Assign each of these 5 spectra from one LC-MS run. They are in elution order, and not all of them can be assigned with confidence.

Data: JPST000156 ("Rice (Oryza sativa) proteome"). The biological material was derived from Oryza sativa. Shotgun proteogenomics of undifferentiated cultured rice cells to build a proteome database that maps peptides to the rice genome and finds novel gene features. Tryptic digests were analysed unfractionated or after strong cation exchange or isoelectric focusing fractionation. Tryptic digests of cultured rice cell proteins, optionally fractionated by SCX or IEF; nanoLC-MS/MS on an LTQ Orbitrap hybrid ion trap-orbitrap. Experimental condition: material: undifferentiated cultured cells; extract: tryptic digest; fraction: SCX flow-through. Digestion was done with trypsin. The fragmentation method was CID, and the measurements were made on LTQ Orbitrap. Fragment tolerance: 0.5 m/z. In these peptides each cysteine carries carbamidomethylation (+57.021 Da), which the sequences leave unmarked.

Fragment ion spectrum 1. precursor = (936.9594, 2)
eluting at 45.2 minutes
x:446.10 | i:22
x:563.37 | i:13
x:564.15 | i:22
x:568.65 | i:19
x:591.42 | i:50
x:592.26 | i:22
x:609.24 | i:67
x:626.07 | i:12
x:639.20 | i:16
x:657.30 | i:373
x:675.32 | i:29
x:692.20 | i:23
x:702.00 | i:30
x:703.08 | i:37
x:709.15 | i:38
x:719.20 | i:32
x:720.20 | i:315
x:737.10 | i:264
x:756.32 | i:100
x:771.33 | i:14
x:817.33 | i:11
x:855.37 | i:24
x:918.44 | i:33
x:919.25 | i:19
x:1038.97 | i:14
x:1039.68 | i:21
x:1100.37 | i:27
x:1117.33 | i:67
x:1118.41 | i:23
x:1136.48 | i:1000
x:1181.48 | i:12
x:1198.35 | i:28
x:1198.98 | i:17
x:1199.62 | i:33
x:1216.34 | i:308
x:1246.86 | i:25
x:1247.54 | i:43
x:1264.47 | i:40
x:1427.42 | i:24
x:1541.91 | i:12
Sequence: CGIN(+0.98)YQPPSVVPGGDLAK (45%) / anything else (55%)
What each peak is:
mz,ion
657.30,y7
756.32,y8
855.37,y9
1136.48,y12
1264.47,y13
609.24,b5
737.10,b6
1117.33,b10
1216.34,b11
1427.42,b14
1247.54,y13-17
719.20,b6-18
720.20,b6-17
1100.37,b10-17
1198.35,b11-18
709.15,a6

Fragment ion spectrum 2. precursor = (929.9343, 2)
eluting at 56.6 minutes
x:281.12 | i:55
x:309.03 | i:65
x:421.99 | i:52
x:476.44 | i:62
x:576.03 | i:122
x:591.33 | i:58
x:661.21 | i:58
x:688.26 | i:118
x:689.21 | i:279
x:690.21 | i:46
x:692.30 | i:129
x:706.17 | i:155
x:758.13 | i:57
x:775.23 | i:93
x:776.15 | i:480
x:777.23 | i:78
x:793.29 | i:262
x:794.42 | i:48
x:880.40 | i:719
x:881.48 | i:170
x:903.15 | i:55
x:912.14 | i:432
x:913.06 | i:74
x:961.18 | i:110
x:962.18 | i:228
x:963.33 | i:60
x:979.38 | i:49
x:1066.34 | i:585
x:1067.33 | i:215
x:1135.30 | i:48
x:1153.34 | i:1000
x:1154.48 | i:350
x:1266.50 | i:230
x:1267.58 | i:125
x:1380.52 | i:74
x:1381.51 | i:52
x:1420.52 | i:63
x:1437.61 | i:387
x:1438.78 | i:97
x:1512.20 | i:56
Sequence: CFIGN(+0.98)LSWSTTDESLK (40%) / anything else (60%)
What each peak is:
mz,ion
591.33,y5
692.30,y6
880.40,y8
1153.34,y10
1266.50,y11
706.17,b6
979.38,b8
1135.30,y10-18
1420.52,y13-18
576.03,b5-17
688.26,b6-18
689.21,b6-17
775.23,b7-18
961.18,b8-18
962.18,b8-17
776.15,b7-17 or y14^2+
793.29,b7 or y7
1066.34,y9 or b9
690.21,b6-17 13C
881.48,y8 13C
963.33,b8-17 13C
1154.48,y10 13C
1267.58,y11 13C

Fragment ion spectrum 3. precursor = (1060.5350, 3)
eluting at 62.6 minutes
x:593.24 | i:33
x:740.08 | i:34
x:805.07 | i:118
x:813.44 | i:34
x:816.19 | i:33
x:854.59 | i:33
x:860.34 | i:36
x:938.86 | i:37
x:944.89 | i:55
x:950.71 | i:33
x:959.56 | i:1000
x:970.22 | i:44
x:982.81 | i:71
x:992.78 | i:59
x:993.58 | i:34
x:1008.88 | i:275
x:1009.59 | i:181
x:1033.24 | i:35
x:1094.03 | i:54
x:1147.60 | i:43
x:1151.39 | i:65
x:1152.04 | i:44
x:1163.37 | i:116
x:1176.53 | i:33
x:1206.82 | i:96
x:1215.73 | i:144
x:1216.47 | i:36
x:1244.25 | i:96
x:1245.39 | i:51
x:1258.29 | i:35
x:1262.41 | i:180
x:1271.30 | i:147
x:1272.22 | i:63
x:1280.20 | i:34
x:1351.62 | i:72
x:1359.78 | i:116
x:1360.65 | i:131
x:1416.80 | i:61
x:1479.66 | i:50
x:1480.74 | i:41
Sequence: YAIICQEN(+0.98)GLVPIVEPEILVDGSHDIER (80%) / YAIICQ(+0.98)ENGLVPIVEPEILVDGSHDIER (10%)
What each peak is, taking the likeliest candidate:
mz,ion
813.44,y7
1479.66,y13
805.07,y14^2+
854.59,y15^2+
959.56,y17^2+
1008.88,y18^2+
1094.03,y20^2+
1215.73,y22^2+
1280.20,y23^2+
1360.65,y24^2+
1416.80,y25^2+
944.89,y25^3+
1163.37,b10
1262.41,b11
1271.30,y23-18^2+
860.34,b7-18
1033.24,b9-17
593.24,a5
1480.74,y13 13C

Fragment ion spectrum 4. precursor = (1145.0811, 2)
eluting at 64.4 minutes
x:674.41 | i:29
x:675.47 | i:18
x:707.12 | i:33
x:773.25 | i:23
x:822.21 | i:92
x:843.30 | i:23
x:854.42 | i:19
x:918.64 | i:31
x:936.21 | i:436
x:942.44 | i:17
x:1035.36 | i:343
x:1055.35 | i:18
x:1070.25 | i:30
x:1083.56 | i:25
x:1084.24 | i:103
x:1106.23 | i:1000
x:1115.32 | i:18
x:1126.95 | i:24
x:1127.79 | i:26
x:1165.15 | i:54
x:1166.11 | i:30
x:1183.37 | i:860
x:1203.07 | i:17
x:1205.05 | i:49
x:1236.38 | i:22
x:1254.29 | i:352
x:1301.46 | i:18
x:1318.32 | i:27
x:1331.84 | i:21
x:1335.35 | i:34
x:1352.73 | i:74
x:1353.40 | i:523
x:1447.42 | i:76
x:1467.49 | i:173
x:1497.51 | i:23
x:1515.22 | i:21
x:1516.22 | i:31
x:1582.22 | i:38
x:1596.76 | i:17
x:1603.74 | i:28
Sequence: VALQSEDVELVAVNDPFITTE (90%)
Bond coverage: 8 of 20 | Cleavage: one end was not made by the enzyme
What each peak is:
mz,ion
707.12,y6
822.21,y7
936.21,y8
1035.36,y9
1106.23,y10
1318.32,y12
1447.42,y13
1084.24,b10
1183.37,b11
1254.29,b12
1353.40,b13
1467.49,b14
1236.38,b12-18
1335.35,b13-18

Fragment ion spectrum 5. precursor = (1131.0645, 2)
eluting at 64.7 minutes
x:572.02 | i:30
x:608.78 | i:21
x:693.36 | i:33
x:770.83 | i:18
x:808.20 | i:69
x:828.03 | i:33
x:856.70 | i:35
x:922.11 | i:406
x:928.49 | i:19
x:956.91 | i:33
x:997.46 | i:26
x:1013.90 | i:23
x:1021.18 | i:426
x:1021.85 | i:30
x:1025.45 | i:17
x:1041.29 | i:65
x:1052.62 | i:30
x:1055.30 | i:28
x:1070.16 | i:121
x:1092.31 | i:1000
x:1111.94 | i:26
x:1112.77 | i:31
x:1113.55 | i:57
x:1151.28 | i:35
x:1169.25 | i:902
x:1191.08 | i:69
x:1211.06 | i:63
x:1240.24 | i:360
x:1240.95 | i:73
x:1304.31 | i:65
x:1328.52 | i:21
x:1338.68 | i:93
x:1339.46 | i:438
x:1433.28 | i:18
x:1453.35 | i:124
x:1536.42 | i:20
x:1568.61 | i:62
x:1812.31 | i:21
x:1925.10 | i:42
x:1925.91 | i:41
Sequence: VALQSDDVELVAVNDPFITTD (90%)
Bond coverage: 8 of 20 | Cleavage: one end was not made by the enzyme
What each peak is:
mz,ion
808.20,y7
922.11,y8
1021.18,y9
1092.31,y10
1304.31,y12
828.03,b8
1070.16,b10
1169.25,b11
1240.24,b12
1339.46,b13
1453.35,b14
1568.61,b15
1151.28,b11-18